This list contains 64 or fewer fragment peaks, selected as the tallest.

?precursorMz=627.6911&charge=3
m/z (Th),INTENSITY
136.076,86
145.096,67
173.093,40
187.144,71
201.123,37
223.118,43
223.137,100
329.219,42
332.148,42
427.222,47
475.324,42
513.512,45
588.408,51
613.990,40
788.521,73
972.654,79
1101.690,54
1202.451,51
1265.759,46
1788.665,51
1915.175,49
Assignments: y4 = 475.324 | y5 = 588.408 | y7 = 788.521 | y9 = 972.654 | y10 = 1101.690 | b2 = 173.093 | a2 = 145.096 | int TV = 201.123 | int ISK = 329.219 | int TTE = 332.148 | Imm-Y = 136.076
Interpretation: ATTETIYEALTVISKIK
Reliability: fairly high, 90%
PTMs: none
Formula: C85H145N19O28
Theoretical neutral mass: 1880.0506 Da
Share of listed intensity explained: 53%
Species: Nitrososphaera viennensis

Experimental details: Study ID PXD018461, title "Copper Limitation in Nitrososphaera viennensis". Material from Nitrososphaera viennensis EN76 was analysed. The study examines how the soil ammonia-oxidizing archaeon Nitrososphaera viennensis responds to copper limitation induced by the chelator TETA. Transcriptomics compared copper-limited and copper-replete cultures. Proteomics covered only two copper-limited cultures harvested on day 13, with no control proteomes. The sample: strain: EN76; material: cells; treatment: copper limitation (TETA chelator); time: 13 days; extract: TRIzol protein extract. The digesting enzyme was trypsin. The mass spectrometer was Q Exactive Plus. Multiply charged fragments may be listed at their singly charged m/z, since the data were charge-deconvoluted.